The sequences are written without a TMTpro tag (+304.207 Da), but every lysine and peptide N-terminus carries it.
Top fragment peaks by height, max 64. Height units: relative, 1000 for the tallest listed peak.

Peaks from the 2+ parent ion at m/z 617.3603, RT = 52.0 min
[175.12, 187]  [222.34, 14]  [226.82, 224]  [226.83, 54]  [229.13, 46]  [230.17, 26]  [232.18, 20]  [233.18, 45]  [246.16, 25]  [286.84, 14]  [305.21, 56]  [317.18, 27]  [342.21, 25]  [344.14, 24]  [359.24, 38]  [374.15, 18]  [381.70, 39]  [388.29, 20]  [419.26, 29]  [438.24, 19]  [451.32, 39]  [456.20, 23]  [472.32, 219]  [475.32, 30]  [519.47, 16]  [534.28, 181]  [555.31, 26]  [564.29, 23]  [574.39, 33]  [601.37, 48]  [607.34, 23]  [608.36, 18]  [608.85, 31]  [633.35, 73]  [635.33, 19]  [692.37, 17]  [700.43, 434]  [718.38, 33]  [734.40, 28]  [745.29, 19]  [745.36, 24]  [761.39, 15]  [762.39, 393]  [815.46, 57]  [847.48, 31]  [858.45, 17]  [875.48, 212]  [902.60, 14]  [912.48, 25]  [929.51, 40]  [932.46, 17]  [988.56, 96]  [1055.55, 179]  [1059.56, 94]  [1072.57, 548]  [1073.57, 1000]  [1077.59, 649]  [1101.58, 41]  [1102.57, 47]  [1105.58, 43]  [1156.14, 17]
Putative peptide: NDVEIIAR
How sure: 0.99
Modifications: only the fixed ones | Molecular formula: C47[13C]7H93N13[15N]2O17 | Calculated mass: 1232.7049 Da | Mass error: +0.9 ppm | Explained intensity: 39% | Bonds covered: 7 of 7 | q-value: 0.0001
What each peak is: 175.12 -> y1, 229.13 -> y2-NH3, 246.16 -> y2, 305.21 -> tag ion, 342.21 -> y3-NH3, 344.14 -> DVE internal, 359.24 -> y3, 419.26 -> b1, 472.32 -> y4, 534.28 -> b2, 601.37 -> y5, 608.36 -> prec-H2O++, 608.85 -> prec-NH3++, 633.35 -> b3, 700.43 -> y6, 734.40 -> a4, 762.39 -> b4, 815.46 -> y7, 847.48 -> a5, 858.45 -> b5-NH3, 875.48 -> b5, 988.56 -> b6

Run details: The digestion used trypsin. Spectra were acquired on Orbitrap Fusion Lumos.